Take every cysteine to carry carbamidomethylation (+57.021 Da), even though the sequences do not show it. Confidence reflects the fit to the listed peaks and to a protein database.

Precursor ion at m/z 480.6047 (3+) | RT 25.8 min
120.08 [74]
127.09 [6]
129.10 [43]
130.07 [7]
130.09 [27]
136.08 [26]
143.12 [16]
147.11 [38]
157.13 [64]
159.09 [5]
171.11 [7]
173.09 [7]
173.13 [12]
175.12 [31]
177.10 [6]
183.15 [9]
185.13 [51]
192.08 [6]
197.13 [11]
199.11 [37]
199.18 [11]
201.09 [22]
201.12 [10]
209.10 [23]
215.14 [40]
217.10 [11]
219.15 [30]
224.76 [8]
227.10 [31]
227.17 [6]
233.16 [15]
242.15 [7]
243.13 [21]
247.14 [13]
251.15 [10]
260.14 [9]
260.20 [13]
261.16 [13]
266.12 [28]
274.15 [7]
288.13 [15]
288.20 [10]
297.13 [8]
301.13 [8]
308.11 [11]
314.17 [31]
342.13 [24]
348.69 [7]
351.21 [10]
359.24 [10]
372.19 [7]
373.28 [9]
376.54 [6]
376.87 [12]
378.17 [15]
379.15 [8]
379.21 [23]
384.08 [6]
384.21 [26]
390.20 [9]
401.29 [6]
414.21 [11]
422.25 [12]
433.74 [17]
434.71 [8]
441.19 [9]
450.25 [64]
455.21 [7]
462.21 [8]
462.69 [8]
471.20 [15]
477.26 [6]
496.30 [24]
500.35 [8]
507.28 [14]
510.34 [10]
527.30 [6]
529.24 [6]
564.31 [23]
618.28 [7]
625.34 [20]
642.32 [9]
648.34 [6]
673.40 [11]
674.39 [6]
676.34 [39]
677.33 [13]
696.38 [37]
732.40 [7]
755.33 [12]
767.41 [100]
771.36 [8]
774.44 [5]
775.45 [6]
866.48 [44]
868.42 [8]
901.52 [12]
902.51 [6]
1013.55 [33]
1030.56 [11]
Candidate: LAEIFVAAEHALR, probability 99%
Chemical formula: C66H106N18O18; Theoretical neutral mass: 1438.7932 Da; Matched intensity: 36%; Backbone bonds with an ion: 11 of 12; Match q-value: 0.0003; Neutral mass: 1438.792 Da; Order not shown by the fragments: L1-A2
Peaks accounted for: 120.08 -> F immonium; 157.13 -> a_2; 175.12 -> y_1; 185.13 -> b_2; 242.15 -> int(VAA); 288.20 -> y_2; 314.17 -> b_3; 348.69 -> y_6++; 359.24 -> y_3; 372.19 -> int(EIF-H2O); 384.21 -> y_7++; 390.20 -> int(EIF); 433.74 -> y_8++; 496.30 -> y_4; 507.28 -> y_9++; 625.34 -> y_5; 696.38 -> y_6; 767.41 -> y_7; 866.48 -> y_8; 1013.55 -> y_9

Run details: The sample originates from Arabidopsis thaliana. Sample details: material: anthers; time: flower stage 12-15; extract: immunoprecipitate. Proteins were subjected to digestion with trypsin. Instrument used: LTQ. Fragmentation used: HCD.